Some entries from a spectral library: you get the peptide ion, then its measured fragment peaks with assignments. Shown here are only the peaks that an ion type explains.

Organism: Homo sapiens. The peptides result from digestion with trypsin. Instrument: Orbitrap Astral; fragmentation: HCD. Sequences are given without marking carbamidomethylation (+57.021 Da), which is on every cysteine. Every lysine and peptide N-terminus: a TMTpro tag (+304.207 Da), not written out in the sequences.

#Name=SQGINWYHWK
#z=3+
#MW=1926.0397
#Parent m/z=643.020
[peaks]
110.071 716 [imm. H]
136.076 416 [imm. Y]
159.092 837 [imm. W]
301.128 158 [internal-NW]
305.213 149 [cleaved tag]
387.731 233 [y3^2]
392.246 95 [b1]
451.320 726 [y1]
520.304 107 [b2]
577.325 404 [b3]
620.374 217 [y2-17]
637.399 972 [y2]
662.418 146 [a4]
690.410 483 [b4]
774.456 277 [y3]
804.453 999 [b5]
937.523 145 [y4]
962.540 177 [a6]
990.532 278 [b6]
1153.592 112 [b7]
END
Assignment confidence: 99%

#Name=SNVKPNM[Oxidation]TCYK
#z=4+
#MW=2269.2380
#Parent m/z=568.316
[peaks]
136.076 125 [imm. Y]
212.102 198 [internal-PN]
305.213 111 [cleaved tag]
425.146 63 [internal-TCY]
451.319 448 [y1]
506.286 102 [b2]
519.331 999 [b4^2]
605.355 62 [b3]
614.383 342 [y2]
617.295 70 [y7^2]
698.399 69 [b7^2]
774.412 88 [y3]
875.459 157 [y4]
END
Assignment confidence: 90%
Other possibilities: SNVKP[Oxidation]NMTCYK, probability 10%